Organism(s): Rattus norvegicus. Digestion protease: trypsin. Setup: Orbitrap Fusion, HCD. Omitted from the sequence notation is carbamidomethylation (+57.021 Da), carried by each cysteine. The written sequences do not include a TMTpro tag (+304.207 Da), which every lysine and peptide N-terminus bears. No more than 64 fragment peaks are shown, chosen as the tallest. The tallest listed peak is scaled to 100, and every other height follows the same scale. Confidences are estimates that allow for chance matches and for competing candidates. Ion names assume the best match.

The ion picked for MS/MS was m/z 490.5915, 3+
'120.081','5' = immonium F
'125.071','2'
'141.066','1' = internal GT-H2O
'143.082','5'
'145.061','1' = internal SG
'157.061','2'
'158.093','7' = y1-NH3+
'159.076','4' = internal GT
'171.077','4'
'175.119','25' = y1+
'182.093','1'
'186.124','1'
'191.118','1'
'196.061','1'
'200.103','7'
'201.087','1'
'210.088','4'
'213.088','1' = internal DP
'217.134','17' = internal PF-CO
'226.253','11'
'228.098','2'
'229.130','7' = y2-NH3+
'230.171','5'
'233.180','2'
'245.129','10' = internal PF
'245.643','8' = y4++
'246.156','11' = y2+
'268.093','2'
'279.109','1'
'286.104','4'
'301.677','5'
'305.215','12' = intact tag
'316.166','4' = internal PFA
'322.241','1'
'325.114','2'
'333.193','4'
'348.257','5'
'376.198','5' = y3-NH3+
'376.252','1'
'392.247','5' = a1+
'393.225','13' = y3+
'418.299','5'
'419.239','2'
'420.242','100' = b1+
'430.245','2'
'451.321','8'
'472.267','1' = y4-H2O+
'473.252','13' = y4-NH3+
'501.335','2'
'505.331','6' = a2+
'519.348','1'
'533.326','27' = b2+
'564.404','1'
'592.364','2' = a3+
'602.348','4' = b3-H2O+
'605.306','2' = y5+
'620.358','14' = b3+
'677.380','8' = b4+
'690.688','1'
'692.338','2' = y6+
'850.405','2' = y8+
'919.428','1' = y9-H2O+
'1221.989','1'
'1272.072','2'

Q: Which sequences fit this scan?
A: DISGTSDPFAR
Conf.: 0.99

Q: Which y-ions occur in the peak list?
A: y1, y2, y3, y4, y5, y6 and y8.

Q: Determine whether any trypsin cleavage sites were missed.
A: Missed cleavages: none.

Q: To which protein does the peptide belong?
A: RAS protein activator like 1 (Rasal1, D3ZHY9), residues 149 to 159.

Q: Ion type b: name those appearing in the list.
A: b1, b2, b3 and b4.